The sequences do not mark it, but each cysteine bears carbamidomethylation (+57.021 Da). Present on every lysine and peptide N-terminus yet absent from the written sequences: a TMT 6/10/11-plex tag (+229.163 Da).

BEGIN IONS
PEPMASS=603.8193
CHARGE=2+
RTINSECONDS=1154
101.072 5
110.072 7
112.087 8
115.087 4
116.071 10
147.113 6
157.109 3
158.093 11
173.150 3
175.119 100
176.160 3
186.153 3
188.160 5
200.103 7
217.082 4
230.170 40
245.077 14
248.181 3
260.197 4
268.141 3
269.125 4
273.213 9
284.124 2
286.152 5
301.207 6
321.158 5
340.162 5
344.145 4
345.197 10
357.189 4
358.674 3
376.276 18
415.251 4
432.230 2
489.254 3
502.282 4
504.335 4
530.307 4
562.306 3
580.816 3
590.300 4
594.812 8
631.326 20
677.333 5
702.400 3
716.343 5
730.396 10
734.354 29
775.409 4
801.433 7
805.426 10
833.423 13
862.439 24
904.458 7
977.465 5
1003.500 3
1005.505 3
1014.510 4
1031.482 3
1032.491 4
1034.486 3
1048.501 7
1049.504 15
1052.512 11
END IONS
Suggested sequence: DSGTSGVAQR (firm)
PTMs: only the fixed ones | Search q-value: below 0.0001 | Organism: Mus musculus | Measured neutral mass: 1205.624 Da | Order not fixed by the main ion series: none
Marked peaks: 101.072 = Q immonium; 112.087 = R-NH3 immonium; 157.109 = y1-H2O; 158.093 = y1-NH3; 175.119 = y1; 200.103 = internal-AQ; 230.170 = tag ion; 286.152 = y2-NH3; 345.197 = b1; 357.189 = y3-NH3; 432.230 = b2; 489.254 = b3; 530.307 = y5; 562.306 = a4; 590.300 = b4; 594.812 = precursor-H2O(2+); 677.333 = b5; 716.343 = b6-H2O; 734.354 = b6; 775.409 = y8; 805.426 = a7; 833.423 = b7; 862.439 = y9; 904.458 = b8; 1014.510 = b9-H2O

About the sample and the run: Source organism: Mus musculus. Sample conditions: material: skeletal muscle. Proteolysis was carried out with trypsin. Instrument | Q Exactive HF.